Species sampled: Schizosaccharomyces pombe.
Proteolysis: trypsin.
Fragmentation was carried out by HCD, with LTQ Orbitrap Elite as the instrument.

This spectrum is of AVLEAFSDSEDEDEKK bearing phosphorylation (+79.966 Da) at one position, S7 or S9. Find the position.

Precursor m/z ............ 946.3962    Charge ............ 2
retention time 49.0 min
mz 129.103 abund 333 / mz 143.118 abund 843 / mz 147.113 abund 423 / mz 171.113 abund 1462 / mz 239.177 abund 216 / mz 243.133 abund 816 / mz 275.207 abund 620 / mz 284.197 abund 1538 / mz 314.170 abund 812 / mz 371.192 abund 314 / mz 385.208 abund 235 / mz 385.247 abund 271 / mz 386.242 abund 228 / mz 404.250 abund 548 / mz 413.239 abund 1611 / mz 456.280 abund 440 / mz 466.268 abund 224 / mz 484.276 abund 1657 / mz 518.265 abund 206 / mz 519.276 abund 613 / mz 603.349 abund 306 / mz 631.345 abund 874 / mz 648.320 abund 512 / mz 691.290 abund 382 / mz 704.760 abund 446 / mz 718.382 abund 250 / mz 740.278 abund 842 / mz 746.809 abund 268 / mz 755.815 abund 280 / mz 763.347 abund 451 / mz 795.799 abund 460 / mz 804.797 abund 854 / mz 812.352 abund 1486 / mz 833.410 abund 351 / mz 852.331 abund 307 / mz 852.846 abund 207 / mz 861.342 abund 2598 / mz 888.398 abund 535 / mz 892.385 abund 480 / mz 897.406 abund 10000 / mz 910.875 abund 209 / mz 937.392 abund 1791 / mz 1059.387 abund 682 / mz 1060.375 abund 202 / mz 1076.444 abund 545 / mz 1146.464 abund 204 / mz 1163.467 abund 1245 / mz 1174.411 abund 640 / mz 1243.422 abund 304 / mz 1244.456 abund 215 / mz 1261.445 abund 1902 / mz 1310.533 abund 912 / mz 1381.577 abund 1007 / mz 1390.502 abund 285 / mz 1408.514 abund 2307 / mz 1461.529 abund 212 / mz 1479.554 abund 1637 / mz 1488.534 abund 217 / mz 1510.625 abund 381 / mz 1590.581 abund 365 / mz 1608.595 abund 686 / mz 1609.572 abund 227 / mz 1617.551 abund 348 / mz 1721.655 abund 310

The signal assigned to b8 at 833.410, y8 at 1059.387 and y9 at 1174.411 is compatible with S9 and not with S7. The modification is assigned to S9: AVLEAFSDS(ph)EDEDEKK.

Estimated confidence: 99%
Labelled peaks:
| m/z | ion |
|---|---|
| 129.103 | y1-H2O |
| 143.118 | a2 |
| 147.113 | y1 |
| 171.113 | b2 |
| 243.133 | internal LE |
| 275.207 | y2 |
| 284.197 | b3 |
| 314.170 | internal LEA |
| 385.247 | a4 |
| 386.242 | y3-H2O |
| 404.250 | y3 |
| 413.239 | b4 |
| 456.280 | a5 |
| 466.268 | b5-H2O |
| 484.276 | b5 |
| 519.276 | y4 |
| 603.349 | a6 |
| 631.345 | b6 |
| 648.320 | y5 |
| 691.290 | y12-H3PO4++ |
| 704.760 | y11++ |
| 718.382 | b7 |
| 740.278 | y12++ |
| 755.815 | y13-H3PO4++ |
| 763.347 | y6 |
| 795.799 | y13-H2O++ |
| 804.797 | y13++ |
| 812.352 | y14-H3PO4++ |
| 833.410 | b8 |
| 852.331 | y14-H2O++ |
| 861.342 | y14++ |
| 892.385 | y7 |
| 897.406 | p-H3PO4++ |
| 910.875 | y15++ |
| 937.392 | p-H2O++ |
| 1059.387 | y8 |
| 1076.444 | y9-H3PO4 |
| 1163.467 | y10-H3PO4 |
| 1174.411 | y9 |
| 1261.445 | y10 |
| 1310.533 | y11-H3PO4 |
| 1381.577 | y12-H3PO4 |
| 1390.502 | y11-H2O |
| 1408.514 | y11 |
| 1461.529 | y12-H2O |
| 1479.554 | y12 |
| 1488.534 | b13 |
| 1510.625 | y13-H3PO4 |
| 1590.581 | y13-H2O |
| 1608.595 | y13 |